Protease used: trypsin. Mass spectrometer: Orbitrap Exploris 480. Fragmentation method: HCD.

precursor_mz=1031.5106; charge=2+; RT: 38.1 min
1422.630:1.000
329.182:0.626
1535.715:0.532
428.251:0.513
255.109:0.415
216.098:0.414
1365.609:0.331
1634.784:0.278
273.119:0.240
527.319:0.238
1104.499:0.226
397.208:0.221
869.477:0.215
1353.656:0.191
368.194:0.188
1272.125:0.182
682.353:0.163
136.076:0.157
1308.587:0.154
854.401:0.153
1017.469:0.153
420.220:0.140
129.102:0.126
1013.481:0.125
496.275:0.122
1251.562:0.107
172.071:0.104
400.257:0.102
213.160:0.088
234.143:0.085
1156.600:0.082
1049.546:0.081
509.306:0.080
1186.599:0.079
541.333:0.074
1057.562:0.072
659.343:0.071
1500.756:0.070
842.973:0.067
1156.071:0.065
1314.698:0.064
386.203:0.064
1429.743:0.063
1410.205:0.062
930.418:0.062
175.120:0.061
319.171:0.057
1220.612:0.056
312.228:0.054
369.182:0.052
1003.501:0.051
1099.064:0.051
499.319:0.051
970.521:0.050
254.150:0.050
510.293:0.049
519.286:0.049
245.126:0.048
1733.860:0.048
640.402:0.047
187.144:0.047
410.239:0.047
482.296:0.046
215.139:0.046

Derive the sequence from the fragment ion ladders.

Precursor m/z 1031.5106, charge 2+, neutral mass 2061.007 Da.

From a start of water plus a proton (19.018), the y ions read from the C-terminal end:
y1 175.120: +156.102 = R
y3 319.171: +144.051 = perhaps G + S (order unknown)
y4 420.220: +101.049 = T
y5 519.286: +99.066 = V
y6 682.353: +163.067 = Y
y8 854.401: +172.048 = perhaps D + G (order unknown)
y9 1017.469: +163.068 = Y
y10 1104.499: +87.030 = S
y11 1251.562: +147.063 = F
y12 1308.587: +57.025 = G
y13 1365.609: +57.022 = G
y14 1422.630: +57.021 = G
y15 1535.715: +113.085 = L/I
y16 1634.784: +99.069 = V
y17 1733.860: +99.076 = V
Final y -> MH+: 328.15 = a gap that this step does not resolve

With a proton (1.007) as the starting point, the b ladder from the N-terminus reads:
b2 216.098: +215.091 = perhaps N + T, or Q + S (order unknown)
b3 329.182: +113.084 = L/I
b4 428.251: +99.069 = V
b5 527.319: +99.068 = V
b6 640.402: +113.083 = L/I

Putting the steps together: (215.091 Da)LVVLGGGFSY(172.048 Da)YVT(144.051 Da)R. This is not a full sequence. I and L are not distinguished.

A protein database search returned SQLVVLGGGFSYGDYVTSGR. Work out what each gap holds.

215.091: SQ, 215.091 by calculation
172.048: GD, 172.048 by calculation
144.051: SG, 144.053 by calculation
Calculated mass 2061.017 Da; observed 2061.007 Da.

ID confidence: 0.90
Fragment matches:
imm(Y)	136.076
internal GGG	172.071
y_1	175.120
internal LV	213.160
b_2	216.098
internal LVV	312.228
y_3	319.171
b_3	329.182
a_4	400.257
b_4-H2O	410.239
y_4	420.220
b_4	428.251
b_5-H2O	509.306
b_5-NH3	510.293
y_5	519.286
b_5	527.319
b_6	640.402
y_6	682.353
y_8	854.401
y_9	1017.469
y_10	1104.499
y_11	1251.562
y_12	1308.587
y_13	1365.609
y_14	1422.630
y_15	1535.715
y_16	1634.784
y_17	1733.860